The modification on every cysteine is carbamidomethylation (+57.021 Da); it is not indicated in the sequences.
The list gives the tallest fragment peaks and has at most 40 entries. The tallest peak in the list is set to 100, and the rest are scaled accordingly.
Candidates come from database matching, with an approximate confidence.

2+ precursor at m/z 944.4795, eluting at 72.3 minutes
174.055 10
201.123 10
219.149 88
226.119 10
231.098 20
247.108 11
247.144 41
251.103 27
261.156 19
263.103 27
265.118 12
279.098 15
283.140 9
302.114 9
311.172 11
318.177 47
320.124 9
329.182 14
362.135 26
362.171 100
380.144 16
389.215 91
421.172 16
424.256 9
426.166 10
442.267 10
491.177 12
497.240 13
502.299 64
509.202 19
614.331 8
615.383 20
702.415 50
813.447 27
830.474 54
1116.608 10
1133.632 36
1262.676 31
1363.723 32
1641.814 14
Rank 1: VFDYTEW[Trp->Kynurenin]IQSIIAGNK
Assignment confidence: 90%
Runners-up: -
Modified residues: oxidation to kynurenine on W7 | Chemical formula: C87H130N20O27 | Matched intensity: 91% | Backbone bonds with an ion: 12 of 15 | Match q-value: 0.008 | Neutral mass: 1886.944 Da | Order taken from the database: V1-F2, W7-I8, N15-K16
Fragment ions: 362.171 = b3, 389.215 = y4, 219.149 = a2, 502.299 = y5, 830.474 = y8, 702.415 = y7, 318.177 = y3, 247.144 = b2, 1133.632 = y10, 1363.723 = y12, 1262.676 = y11, 263.103 = internal FD, 251.103 = internal DY-CO, 813.447 = y8-NH3, 362.135 = internal DYT-H2O, 231.098 = internal TE, 615.383 = y6, 261.156 = y2, 380.144 = internal DYT, 421.172 = internal TEW[Trp->Kynurenin], 279.098 = internal DY, 1641.814 = y14, 329.182 = internal IQS, 265.118 = internal YT, 247.108 = internal YT-H2O, 311.172 = internal IQS-H2O, 201.123 = internal SI, 442.267 = internal IQSI, 426.166 = internal FDY, 1116.608 = y10-NH3, 320.124 = internal EW[Trp->Kynurenin], 302.114 = internal EW[Trp->Kynurenin]-H2O

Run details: For digestion, trypsin was used. Mass spectrometer: Orbitrap Exploris 480. Fragmentation method: HCD.